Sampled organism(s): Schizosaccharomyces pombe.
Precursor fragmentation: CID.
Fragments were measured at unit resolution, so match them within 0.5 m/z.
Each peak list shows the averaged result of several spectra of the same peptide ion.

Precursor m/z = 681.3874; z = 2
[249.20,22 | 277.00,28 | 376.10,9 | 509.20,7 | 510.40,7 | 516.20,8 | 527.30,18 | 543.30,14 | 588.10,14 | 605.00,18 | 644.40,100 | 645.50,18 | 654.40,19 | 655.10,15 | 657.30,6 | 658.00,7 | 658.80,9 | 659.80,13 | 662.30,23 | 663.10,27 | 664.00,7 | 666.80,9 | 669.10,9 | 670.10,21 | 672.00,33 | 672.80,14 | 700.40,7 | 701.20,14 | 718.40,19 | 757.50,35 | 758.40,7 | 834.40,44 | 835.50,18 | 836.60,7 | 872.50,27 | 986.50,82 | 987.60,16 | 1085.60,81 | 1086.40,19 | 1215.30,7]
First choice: YLVNDLPSSILK
Confidence in the match: 99%
Monoisotopic mass: 1360.7602 Da
Matched intensity: 60%
Order taken from the database: Y1-L2, P7-K12
Explained peaks:
249.20,a2
277.00,b2
376.10,b3
543.30,y10++
644.40,y6
645.50,y6 M+1
672.00,precursor-H2O++
700.40,b6-H2O
718.40,b6
757.50,y7
758.40,y7 M+1
872.50,y8
986.50,y9
987.60,y9 M+1
1085.60,y10
1086.40,y10 M+1